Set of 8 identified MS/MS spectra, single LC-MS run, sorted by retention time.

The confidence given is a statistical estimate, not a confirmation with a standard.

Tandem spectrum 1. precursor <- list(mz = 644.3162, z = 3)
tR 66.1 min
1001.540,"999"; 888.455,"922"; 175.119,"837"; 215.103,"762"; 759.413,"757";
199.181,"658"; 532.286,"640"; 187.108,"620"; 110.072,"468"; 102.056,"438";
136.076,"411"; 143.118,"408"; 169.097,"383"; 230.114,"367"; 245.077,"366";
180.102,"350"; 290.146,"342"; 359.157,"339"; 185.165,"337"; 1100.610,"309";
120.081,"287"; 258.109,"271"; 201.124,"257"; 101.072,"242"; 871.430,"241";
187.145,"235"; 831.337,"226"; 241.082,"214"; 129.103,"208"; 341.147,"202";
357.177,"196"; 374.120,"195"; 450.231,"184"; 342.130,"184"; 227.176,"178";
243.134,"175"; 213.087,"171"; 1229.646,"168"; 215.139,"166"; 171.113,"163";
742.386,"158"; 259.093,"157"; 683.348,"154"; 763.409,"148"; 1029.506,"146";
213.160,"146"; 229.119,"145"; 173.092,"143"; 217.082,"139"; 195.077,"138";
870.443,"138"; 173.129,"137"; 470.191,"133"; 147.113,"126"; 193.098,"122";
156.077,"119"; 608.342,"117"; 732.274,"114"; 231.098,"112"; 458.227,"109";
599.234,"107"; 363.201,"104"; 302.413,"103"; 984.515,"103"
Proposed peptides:
1. VDEETQEVLENLK[GG]DR: very high, 99%
PTMs: a diglycine remnant of ubiquitin on K13
Cleavages seen: 9 of 14
Fragment ions: y7+ at 1001.54, y6+ at 888.46, y1+ at 175.12, b2+ at 215.10, y5+ at 759.41, y3+ at 532.29, a2+ at 187.11, imm. E at 102.06, TQ internal at 230.11, DE internal at 245.08, y2+ at 290.15, ETQ internal at 359.16, VL-CO internal at 185.17, y8+ at 1100.61, QE internal at 258.11, EV-CO internal at 201.12, imm. Q at 101.07, y6-NH3+ at 871.43, b7+ at 831.34, EE-H2O internal at 241.08, ETQ-H2O internal at 341.15, QEV internal at 357.18, DEE internal at 374.12, LE internal at 243.13, ET-H2O internal at 213.09, y9+ at 1229.65, LE-CO internal at 215.14, y5-NH3+ at 742.39, EE internal at 259.09, VL internal at 213.16, EV internal at 229.12, DE-CO internal at 217.08, y6-H2O+ at 870.44, ET internal at 231.10, TQEV internal at 458.23, y7-NH3+ at 984.52

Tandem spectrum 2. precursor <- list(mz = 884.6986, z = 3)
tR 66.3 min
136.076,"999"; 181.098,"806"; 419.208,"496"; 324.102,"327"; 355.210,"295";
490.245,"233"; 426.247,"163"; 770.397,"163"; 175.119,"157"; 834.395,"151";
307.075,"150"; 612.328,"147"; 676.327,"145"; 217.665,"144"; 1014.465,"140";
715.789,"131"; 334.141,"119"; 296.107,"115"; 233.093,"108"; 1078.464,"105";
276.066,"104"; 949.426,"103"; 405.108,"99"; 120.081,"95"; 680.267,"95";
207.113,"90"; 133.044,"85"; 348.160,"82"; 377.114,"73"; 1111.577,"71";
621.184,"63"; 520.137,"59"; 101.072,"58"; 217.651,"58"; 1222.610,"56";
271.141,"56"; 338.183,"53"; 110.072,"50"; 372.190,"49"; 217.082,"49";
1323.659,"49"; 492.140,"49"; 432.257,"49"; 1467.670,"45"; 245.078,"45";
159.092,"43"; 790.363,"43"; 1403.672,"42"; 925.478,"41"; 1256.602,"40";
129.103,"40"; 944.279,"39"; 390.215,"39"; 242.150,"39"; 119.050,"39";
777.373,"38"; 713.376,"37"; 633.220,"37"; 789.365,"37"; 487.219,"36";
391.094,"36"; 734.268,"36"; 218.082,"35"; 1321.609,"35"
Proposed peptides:
1. YC[Carbamidomethyl]TDC[Carbamidomethyl]DEIQFK[GG]EDGTWAPM[Oxidation]R: very high, 99%
PTMs: carbamidomethylation on C2, carbamidomethylation on C5, a diglycine remnant of ubiquitin on K11 and oxidation on M19
Cleavages seen: 11 of 19
Fragment ions: imm. Y at 136.08, y3+ at 419.21, b2+ at 324.10, y3-CH4SO+ at 355.21, y4+ at 490.25, y4-CH4SO+ at 426.25, y7-CH4SO+ at 770.40, y1+ at 175.12, y7+ at 834.40, y5-CH4SO+ at 612.33, y5+ at 676.33, y9-CH4SO+ at 1014.47, a2+ at 296.11, y9+ at 1078.46, DC[Carbamidomethyl] internal at 276.07, y8+ at 949.43, C[Carbamidomethyl]DE internal at 405.11, imm. F at 120.08, imm. C(cam) at 133.04, C[Carbamidomethyl]TD internal at 377.11, DC[Carbamidomethyl]DE internal at 520.14, imm. Q at 101.07, K[GG]E internal at 372.19, TD internal at 217.08, TDC[Carbamidomethyl]D internal at 492.14, y11+ at 1467.67, DE internal at 245.08, imm. W at 159.09, y11-CH4SO+ at 1403.67, y10-CH4SO+ at 1256.60, b7+ at 944.28, FK[GG] internal at 390.22, IQ internal at 242.15, y6+ at 777.37, y6-CH4SO+ at 713.38, y12-H2O++ at 789.37, K[GG]ED internal at 487.22, DC[Carbamidomethyl]D internal at 391.09

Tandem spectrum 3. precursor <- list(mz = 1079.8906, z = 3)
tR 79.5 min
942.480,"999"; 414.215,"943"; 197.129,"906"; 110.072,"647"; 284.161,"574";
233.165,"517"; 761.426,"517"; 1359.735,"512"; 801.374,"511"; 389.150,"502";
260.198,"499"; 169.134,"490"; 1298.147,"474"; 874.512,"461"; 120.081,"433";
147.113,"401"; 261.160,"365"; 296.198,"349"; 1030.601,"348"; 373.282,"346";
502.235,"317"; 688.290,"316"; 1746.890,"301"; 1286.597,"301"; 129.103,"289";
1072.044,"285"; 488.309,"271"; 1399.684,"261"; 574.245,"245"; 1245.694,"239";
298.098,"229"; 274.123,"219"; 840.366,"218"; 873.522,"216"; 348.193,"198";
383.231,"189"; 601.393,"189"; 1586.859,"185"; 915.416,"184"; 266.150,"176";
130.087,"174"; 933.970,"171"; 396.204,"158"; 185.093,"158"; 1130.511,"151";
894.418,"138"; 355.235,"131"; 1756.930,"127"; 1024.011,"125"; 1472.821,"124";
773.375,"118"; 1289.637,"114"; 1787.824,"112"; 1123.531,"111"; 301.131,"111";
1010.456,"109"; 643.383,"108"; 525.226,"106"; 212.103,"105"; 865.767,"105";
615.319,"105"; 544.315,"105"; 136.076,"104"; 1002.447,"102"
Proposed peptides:
1. FLSPVVPNYDNVHPNYHK[GG]EPFLQQLK: high, 90%
PTMs: a diglycine remnant of ubiquitin on K18
Cleavages seen: 7 of 25
Fragment ions: imm. H at 110.07, SPV internal at 284.16, a2+ at 233.17, y2+ at 260.20, y20++ at 1298.15, imm. F at 120.08, y1+ at 147.11, b2+ at 261.16, PVV internal at 296.20, y1-H2O+ at 129.10, y7+ at 873.52, b3+ at 348.19, SPVV internal at 383.23, SPV-H2O internal at 266.15, y1-NH3+ at 130.09, y20-NH3++ at 1289.64, b6+ at 643.38, b5+ at 544.32, imm. Y at 136.08
Likely co-fragmented peptide: IYHC[Carbamidomethyl]NINSQGVIC[Carbamidomethyl]LDILK (2+, m/z 1080.55): y3+ at 373.28, b3+ at 414.22, y4+ at 488.31, b4+ at 574.25, y5+ at 601.39, b5+ at 688.29, y6+ at 761.43, b6+ at 801.37, y7+ at 874.51, b7+ at 915.42, b8+ at 1002.45, y9+ at 1030.60, b9+ at 1130.51, y11+ at 1245.69, b11+ at 1286.60, y12+ at 1359.74, b12+ at 1399.68, y13+ at 1472.82, y14+ at 1586.86, y15+ at 1746.89, b15+ at 1787.82

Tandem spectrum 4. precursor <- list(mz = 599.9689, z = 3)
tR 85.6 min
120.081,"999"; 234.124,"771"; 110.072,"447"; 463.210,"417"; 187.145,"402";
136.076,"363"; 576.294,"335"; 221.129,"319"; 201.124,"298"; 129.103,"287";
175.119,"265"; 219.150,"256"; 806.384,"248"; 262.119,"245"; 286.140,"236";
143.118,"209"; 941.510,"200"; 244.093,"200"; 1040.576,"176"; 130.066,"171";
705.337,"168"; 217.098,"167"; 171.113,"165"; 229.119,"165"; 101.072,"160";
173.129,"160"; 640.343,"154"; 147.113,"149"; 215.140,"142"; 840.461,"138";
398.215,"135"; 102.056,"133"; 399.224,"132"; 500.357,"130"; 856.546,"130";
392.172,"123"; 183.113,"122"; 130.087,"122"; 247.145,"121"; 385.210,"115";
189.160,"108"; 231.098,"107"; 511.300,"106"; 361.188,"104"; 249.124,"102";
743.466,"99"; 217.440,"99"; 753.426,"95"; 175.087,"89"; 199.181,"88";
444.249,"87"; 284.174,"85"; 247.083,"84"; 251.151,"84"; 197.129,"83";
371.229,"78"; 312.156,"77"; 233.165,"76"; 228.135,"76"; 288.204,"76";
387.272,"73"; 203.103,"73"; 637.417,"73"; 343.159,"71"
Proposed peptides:
1. VFELM[Oxidation]GSIVTEIAC[Carbamidomethyl]GR: high, 90%
PTMs: oxidation on M5 and carbamidomethylation on C14
Cleavages seen: 7 of 15
Fragment ions: imm. F at 120.08, y4+ at 463.21, y5+ at 576.29, y1+ at 175.12, a2+ at 219.15, y7+ at 806.38, y6+ at 705.34, imm. E at 102.06, y3+ at 392.17, b2+ at 247.15
Likely co-fragmented peptide: NFVDIGIVTSIEINHK (3+, m/z 600.33): y1+ at 147.11, b2+ at 262.12, y2+ at 284.17, b3+ at 361.19, y3+ at 398.22, y4+ at 511.30, y5+ at 640.34, y6+ at 753.43, y7+ at 840.46, y8+ at 941.51, y9+ at 1040.58

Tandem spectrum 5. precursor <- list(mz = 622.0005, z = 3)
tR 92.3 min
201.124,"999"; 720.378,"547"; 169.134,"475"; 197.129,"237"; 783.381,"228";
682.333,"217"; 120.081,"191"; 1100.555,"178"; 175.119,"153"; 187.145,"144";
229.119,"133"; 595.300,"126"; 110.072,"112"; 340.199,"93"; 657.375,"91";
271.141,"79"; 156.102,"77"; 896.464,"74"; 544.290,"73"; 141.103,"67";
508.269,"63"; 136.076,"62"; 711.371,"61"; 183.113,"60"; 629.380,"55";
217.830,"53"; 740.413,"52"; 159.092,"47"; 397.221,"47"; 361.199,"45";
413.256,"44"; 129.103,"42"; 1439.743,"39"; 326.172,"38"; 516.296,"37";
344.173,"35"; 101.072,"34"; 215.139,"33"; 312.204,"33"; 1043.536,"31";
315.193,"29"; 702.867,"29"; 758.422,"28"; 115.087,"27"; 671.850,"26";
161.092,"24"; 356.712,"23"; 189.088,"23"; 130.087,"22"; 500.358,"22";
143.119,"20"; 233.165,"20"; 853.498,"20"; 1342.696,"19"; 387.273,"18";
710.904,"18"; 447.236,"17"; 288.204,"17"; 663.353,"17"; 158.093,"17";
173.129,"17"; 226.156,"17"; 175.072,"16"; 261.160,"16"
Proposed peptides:
1. DIPVPK[GG]GFLTSSFWR: very high, 99%
PTMs: a diglycine remnant of ubiquitin on K6
Cleavages seen: 13 of 14
Fragment ions: a2+ at 201.12, y11++ at 720.38, PV-CO internal at 169.13, PV internal at 197.13, y6+ at 783.38, y5+ at 682.33, imm. F at 120.08, y9+ at 1100.56, y1+ at 175.12, LT-CO internal at 187.15, b2+ at 229.12, y4+ at 595.30, PK[GG] internal at 340.20, PK[GG]GFL internal at 657.38, y7+ at 896.46, PK[GG]GF internal at 544.29, y3+ at 508.27, y11-H2O++ at 711.37, PVPK[GG]GF internal at 740.41, imm. W at 159.09, PK[GG]G internal at 397.22, y2+ at 361.20, y11+ at 1439.74, b3+ at 326.17, y2-NH3+ at 344.17, LT internal at 215.14, PK[GG]-CO internal at 312.20, y8+ at 1043.54, PK[GG]GFLT internal at 758.42, y10++ at 671.85, TS-CO internal at 161.09, TS internal at 189.09, FL-CO internal at 233.17, y10+ at 1342.70, K[GG]GF internal at 447.24, y1-NH3+ at 158.09, SS internal at 175.07, FL internal at 261.16

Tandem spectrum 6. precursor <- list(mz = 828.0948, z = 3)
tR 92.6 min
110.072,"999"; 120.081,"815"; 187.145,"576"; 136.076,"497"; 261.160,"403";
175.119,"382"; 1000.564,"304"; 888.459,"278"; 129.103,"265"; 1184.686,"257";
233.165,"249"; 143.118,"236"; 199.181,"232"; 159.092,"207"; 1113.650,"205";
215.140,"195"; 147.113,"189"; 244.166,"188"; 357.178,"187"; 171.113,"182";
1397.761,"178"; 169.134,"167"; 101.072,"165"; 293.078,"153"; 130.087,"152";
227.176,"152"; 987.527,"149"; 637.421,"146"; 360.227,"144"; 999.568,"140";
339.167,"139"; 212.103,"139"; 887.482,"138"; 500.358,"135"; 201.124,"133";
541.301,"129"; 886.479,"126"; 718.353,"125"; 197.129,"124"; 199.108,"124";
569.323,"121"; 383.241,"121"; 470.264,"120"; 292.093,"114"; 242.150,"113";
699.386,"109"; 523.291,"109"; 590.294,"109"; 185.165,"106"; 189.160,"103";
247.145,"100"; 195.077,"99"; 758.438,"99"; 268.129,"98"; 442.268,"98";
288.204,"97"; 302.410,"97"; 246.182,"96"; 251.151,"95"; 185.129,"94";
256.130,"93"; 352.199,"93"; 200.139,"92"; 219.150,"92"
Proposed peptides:
1. NPDM[Oxidation]LFTIHPVDGTFLVWHVK: high, 90%
PTMs: oxidation on M4
Cleavages seen: 6 of 20
Fragment ions: imm. H at 110.07, imm. F at 120.08, y1-H2O+ at 129.10, imm. W at 159.09, y1+ at 147.11, y12+ at 1397.76, y1-NH3+ at 130.09, FLV internal at 360.23, b2+ at 212.10, y4+ at 569.32, y3+ at 383.24, y12++ at 699.39, b2-NH3+ at 195.08, y2+ at 246.18, TIH internal at 352.20

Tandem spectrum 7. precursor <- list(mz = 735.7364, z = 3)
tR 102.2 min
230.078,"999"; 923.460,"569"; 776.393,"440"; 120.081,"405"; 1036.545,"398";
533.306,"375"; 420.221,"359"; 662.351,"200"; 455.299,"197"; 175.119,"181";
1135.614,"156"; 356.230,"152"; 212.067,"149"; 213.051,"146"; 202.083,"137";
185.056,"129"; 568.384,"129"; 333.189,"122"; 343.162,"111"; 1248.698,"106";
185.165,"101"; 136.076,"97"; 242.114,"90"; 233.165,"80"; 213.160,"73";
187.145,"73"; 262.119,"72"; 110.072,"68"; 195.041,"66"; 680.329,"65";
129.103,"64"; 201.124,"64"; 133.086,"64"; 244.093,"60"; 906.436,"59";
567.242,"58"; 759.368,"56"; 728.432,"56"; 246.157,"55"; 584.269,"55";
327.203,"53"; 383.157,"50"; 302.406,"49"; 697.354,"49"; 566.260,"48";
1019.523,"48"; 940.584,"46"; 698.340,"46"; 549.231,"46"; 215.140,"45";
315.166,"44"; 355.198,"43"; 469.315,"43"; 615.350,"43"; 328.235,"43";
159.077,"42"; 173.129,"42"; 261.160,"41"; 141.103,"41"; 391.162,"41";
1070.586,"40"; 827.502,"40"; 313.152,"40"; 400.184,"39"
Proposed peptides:
1. DNLGTTIK[GG]LVIFNELSSAR: very high, 99%
PTMs: a diglycine remnant of ubiquitin on K8
Cleavages seen: 14 of 18
Fragment ions: b2+ at 230.08, y8+ at 923.46, y7+ at 776.39, imm. F at 120.08, y9+ at 1036.55, y5+ at 533.31, y4+ at 420.22, y6+ at 662.35, K[GG]LV internal at 455.30, y1+ at 175.12, y10+ at 1135.61, IK[GG] internal at 356.23, b2-H2O+ at 212.07, b2-NH3+ at 213.05, a2+ at 202.08, IK[GG]LV internal at 568.38, y3+ at 333.19, b3+ at 343.16, y11+ at 1248.70, LV-CO internal at 185.17, IF-CO internal at 233.17, LV internal at 213.16, TI-CO internal at 187.15, FN internal at 262.12, LS internal at 201.12, NE internal at 244.09, y8-NH3+ at 906.44, y7-NH3+ at 759.37, y2+ at 246.16, b6-H2O+ at 584.27, b4-NH3+ at 383.16, b7-H2O+ at 697.35, y9-NH3+ at 1019.52, b7-NH3+ at 698.34, TI internal at 215.14, a3+ at 315.17, IK[GG]L internal at 469.32, IK[GG]-CO internal at 328.24, GT internal at 159.08, LS-CO internal at 173.13, IF internal at 261.16, FNE internal at 391.16, b9+ at 1070.59, b4+ at 400.18

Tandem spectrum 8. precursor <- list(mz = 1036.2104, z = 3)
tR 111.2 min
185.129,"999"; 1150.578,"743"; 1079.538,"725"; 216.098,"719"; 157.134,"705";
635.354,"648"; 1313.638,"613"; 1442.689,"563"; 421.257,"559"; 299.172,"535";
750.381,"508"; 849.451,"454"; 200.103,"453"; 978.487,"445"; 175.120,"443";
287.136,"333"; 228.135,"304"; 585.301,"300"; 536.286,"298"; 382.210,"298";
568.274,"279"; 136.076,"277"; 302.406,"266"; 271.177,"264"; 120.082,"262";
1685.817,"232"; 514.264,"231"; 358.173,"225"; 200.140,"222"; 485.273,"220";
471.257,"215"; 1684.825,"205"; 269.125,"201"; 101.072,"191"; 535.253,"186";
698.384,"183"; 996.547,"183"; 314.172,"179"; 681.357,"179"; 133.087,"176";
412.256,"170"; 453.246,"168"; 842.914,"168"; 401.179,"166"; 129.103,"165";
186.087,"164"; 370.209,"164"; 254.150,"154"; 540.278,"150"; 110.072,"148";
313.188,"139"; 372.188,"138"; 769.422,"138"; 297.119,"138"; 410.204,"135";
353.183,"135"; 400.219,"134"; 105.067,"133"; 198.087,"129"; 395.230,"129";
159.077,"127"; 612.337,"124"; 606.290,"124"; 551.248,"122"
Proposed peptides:
1. LASQANIAQVLAELK[GG]EYATEVDVDFVR: very high, 99%
PTMs: a diglycine remnant of ubiquitin on K15
Cleavages seen: 19 of 26
Fragment ions: b2+ at 185.13, y10+ at 1150.58, y9+ at 1079.54, SQ internal at 216.10, a2+ at 157.13, y5+ at 635.35, y11+ at 1313.64, y12+ at 1442.69, y3+ at 421.26, ANI internal at 299.17, y6+ at 750.38, y7+ at 849.45, QA internal at 200.10, y8+ at 978.49, y1+ at 175.12, ASQ internal at 287.14, NI internal at 228.14, b6+ at 585.30, y4+ at 536.29, b4-H2O+ at 382.21, b6-NH3+ at 568.27, imm. Y at 136.08, imm. F at 120.08, y13+ isotope at 1685.82, ASQA internal at 358.17, NI-CO internal at 200.14, ELK[GG] internal at 485.27, b5+ at 471.26, y13+ at 1684.83, ASQ-H2O internal at 269.13, imm. Q at 101.07, K[GG]EY internal at 535.25, b7+ at 698.38, b10+ at 996.55, LAE internal at 314.17, b7-NH3+ at 681.36, IAQV internal at 412.26, b5-H2O+ at 453.25, y13++ at 842.91, SQAN internal at 401.18, AN internal at 186.09, ANIA internal at 370.21, b3-H2O+ at 254.15, y9++ at 540.28, IAQ internal at 313.19, K[GG]E internal at 372.19, b8+ at 769.42, b4+ at 400.22, SQ-H2O internal at 198.09, AS internal at 159.08, K[GG]EYA internal at 606.29

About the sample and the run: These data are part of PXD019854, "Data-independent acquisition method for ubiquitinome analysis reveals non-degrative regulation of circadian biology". organism=Homo sapiens. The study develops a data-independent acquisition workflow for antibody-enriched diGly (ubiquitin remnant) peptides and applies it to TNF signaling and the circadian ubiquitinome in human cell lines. Digestion enzyme: trypsin. Fragmentation was carried out by HCD, with Q Exactive as the instrument.